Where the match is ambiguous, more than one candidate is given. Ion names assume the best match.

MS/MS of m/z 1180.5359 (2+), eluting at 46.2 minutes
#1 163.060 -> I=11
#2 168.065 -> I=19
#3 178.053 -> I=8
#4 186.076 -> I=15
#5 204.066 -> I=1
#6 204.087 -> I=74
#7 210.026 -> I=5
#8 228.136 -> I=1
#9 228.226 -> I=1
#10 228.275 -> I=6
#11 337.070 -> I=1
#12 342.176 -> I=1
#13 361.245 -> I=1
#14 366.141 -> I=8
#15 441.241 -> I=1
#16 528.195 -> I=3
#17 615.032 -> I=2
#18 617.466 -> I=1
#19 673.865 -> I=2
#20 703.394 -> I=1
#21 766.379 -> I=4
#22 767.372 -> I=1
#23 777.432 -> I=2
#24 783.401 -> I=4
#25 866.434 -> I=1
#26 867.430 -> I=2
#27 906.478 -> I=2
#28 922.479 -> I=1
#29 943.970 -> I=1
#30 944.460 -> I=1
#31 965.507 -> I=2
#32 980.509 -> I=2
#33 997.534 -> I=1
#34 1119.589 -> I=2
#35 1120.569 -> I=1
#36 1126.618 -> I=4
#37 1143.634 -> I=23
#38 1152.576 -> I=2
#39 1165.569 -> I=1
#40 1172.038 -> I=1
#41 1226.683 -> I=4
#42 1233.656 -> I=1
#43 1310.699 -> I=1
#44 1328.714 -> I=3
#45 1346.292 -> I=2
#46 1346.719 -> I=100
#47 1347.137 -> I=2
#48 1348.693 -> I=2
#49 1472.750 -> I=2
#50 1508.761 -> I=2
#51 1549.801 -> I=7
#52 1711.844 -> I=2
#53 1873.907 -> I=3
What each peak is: 168.065 oxonium HexNAc-2H2O; 186.076 oxonium HexNAc-H2O; 204.087 oxonium HexNAc; 228.136 b2; 342.176 b3; 361.245 y3; 366.141 oxonium HexHexNAc; 441.241 b4; 528.195 oxonium Hex2HexNAc; 673.865 Y1^2+; 703.394 y6; 766.379 b7-NH3; 783.401 b7; 866.434 b8-H2O; 867.430 b8-NH3; 980.509 b9-NH3; 997.534 b9; 1143.634 Y0; 1346.719 Y1; 1549.801 Y2; 1711.844 Y3; 1873.907 Y4
Candidate sequences:
- LNNVEN(+1216.42)VTLK (confidence 90%)
Theoretical neutral mass: 2359.0524 Da
Bond coverage: 5 of 9
Precursor neutral mass: 2359.057 Da

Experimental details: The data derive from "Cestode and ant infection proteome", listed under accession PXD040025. The biological material was derived from Temnothorax nylanderi. Proteolysis was carried out with trypsin. Instrument: Q Exactive HF, HCD.